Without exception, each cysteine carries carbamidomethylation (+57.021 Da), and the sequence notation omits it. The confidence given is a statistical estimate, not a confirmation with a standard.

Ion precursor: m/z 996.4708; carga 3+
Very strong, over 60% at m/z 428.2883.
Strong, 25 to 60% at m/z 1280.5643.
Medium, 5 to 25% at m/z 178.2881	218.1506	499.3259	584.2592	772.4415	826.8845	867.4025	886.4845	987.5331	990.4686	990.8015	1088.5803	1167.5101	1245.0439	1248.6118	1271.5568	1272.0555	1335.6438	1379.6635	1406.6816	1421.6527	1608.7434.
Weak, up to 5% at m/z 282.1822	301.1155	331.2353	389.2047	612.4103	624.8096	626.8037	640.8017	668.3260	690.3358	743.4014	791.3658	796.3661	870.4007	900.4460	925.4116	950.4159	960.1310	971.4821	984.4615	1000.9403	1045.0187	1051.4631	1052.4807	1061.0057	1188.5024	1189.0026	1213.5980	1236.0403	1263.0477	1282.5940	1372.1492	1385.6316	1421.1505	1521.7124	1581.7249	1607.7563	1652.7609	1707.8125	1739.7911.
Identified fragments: y2+ +AK 218.1506; y3+ +L 331.2353; y4+ +P 428.2883; y5+ +A 499.3259; y6+ +L 612.4103; y7+ +C 772.4415; y8+ +N 886.4845; y9+ +T 987.5331; y10+ +T 1088.5803; y11+ +C 1248.6118; y11++ 624.8096; y12+ +S 1335.6438; y12++ 668.3260; y13+ +A 1406.6816; y14+ +N[+0.9840] 1521.7124; y15+ +S 1608.7434; y16+ +V 1707.8125; y20++ 1061.0057; b7+ 796.3661; b8+ +A 867.4025; b10+ +GQ 1052.4807; b11+ +D 1167.5101; b11++ 584.2592; b12++ +I 640.8017; b13+ +V 1379.6635; b13++ 690.3358; b15+ +SN[+0.9840] 1581.7249; b15++ 791.3658; b16+ +A 1652.7609; b16++ 826.8845; b17+ +S 1739.7911; b17++ 870.4007; b18++ +C 950.4159; b19++ +T 1000.9403; b20++ +T 1051.4631; b22++ +NC 1188.5024; b23++ +L 1245.0439; b24++ +A 1280.5643; b26++ +PL 1385.6316; b27++ +A 1421.1505; y26-NH3++ 1421.6527; b23-H2O++ 1236.0403; b24-H2O++ 1271.5568; b24-NH3++ 1272.0555; prec-H2O+++ 990.4686; prec-NH3+++ 990.8015; LAP internal 282.1822; GQD internal 301.1155; b22++ 13C 1189.0026
Sequences that fit:
* GANFDKYAGQDIVSN[+0.9840]ASCTTNCLAPLAK, confident, 98%
Mods: deamidation on N15
Molecular formula: C126H199N35O45S2
Precursor error: +3.5 ppm
Share of listed intensity explained: 90%
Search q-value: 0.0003
Species: Escherichia coli
Order not fixed by the main ion series: G1-Y7, G9-Q10

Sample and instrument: Sample: Escherichia coli. Sample conditions: fraction: peptide SEC fraction 7. The proteins were cleaved with trypsin. Acquired on Orbitrap Fusion Lumos with HCD.